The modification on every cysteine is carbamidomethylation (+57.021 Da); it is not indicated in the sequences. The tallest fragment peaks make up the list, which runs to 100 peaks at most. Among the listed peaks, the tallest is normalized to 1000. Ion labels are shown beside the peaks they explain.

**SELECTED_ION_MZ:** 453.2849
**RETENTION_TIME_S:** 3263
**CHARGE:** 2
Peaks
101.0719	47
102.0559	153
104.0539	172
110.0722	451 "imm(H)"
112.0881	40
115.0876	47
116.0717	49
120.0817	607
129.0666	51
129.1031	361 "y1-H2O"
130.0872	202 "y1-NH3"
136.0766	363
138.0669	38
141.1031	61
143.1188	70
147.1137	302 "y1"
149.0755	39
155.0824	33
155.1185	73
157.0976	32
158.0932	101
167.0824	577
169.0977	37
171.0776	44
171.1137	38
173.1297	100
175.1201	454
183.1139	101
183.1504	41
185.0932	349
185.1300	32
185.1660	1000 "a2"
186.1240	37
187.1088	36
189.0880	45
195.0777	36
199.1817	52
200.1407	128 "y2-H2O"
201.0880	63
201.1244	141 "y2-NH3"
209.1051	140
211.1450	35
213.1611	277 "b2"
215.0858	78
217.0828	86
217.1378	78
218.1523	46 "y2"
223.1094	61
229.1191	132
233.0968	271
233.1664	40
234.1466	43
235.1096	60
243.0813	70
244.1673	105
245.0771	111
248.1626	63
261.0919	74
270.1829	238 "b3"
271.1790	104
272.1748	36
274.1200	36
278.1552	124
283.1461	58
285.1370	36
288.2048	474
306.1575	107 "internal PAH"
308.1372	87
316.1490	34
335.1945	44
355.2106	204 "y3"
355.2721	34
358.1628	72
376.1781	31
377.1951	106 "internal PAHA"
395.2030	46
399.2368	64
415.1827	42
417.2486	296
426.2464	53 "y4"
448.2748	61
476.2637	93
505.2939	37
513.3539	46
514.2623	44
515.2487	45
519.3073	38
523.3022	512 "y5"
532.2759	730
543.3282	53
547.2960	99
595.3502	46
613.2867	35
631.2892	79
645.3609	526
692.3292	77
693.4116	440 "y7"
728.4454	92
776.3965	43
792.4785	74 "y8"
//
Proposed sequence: LVGLPAHAK
Certainty: 99%
PTMs: none; Mass error: +6.4 ppm; Explained intensity: 33%; Bond coverage: 8 of 8; Measured neutral mass: 904.555 Da; Cleavage: one end was not made by the enzyme; Residues the ladder does not order: none

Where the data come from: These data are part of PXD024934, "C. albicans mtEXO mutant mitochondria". The biological source of the sample is Candida albicans. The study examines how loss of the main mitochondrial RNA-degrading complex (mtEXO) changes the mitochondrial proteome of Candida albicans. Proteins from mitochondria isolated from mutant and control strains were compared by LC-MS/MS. The sample: material: isolated mitochondria; extract: FASP trypsin digest. For digestion, trypsin was used. Fragmentation: HCD; instrument: LTQ Orbitrap Elite.